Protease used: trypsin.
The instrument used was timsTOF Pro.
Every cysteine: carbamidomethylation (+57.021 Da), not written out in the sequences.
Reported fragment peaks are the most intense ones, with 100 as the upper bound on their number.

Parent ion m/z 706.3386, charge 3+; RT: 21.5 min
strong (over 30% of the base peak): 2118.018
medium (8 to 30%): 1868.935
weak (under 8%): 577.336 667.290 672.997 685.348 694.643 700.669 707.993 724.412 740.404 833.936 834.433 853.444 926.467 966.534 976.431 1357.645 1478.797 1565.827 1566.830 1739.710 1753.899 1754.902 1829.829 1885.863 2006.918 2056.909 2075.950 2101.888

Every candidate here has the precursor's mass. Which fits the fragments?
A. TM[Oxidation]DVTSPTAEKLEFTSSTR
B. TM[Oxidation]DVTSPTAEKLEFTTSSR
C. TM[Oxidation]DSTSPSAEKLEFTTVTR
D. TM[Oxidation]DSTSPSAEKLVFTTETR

C
Matched ions (b and y): 3 for A, 3 for B, 9 for C and 7 for D.

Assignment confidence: 99%
Peaks accounted for: 577.336 y5; 700.669 precursor-NH3+++; 724.412 y6; 833.936 y15++; 853.444 y7; 926.467 y17-NH3++; 966.534 y8; 1478.797 y13; 1565.827 y14; 1566.830 y14 iso1; 1753.899 y16; 1754.902 y16 iso1; 1868.935 y17